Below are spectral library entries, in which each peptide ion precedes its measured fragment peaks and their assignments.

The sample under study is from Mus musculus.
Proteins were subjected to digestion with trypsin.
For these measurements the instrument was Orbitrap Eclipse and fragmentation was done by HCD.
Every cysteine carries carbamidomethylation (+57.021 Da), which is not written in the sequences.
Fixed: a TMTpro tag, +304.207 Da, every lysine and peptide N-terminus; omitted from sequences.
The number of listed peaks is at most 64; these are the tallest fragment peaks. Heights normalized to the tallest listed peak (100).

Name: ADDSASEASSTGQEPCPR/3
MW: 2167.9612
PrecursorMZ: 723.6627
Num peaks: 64
141.066 4 int. SA-18
159.076 5 int. SA
171.077 5 int. ST-18
175.119 5 y1
181.605 8
186.087 4 int. GQ
189.087 5 int. ST
199.071 15 int. SE-18
212.139 4
217.082 15 int. SE
228.098 7
230.096 4 int. PC-28
255.145 20 y2-17
258.091 12 int. PC
258.108 4 int. QE
270.108 6 int. ASE-18
272.172 21 y2
288.119 6 int. ASE
333.175 4
338.167 8
347.173 9
357.140 4
359.688 6
373.686 13
376.252 12 b1
382.691 5
408.196 10
415.176 5 y3-17
417.202 27
426.207 10
432.203 5 y3
467.725 5
481.723 18
491.279 15 b2
512.229 15 y4-17
526.247 4
529.255 100 y4
606.305 41 b3
658.298 22 y5
665.341 4 a4
675.327 34 b4-18
693.338 56 b4
736.380 11 a5
746.365 10 b5-18
764.375 66 b5
786.356 15 y6
826.352 6 y7-17
833.396 55 b6-18
843.378 60 y7
851.407 34 b6
944.425 36 y8
952.454 5 a7
962.438 6 b7-18
980.449 30 b7
995.436 8
1031.457 34 y9
1051.485 13 b8
1082.469 8
1083.469 9
1101.472 3 y10-17
1118.489 44 y10
1138.519 5 b9
1189.527 17 y11
1318.569 4 y12
Confidence: secure, 99%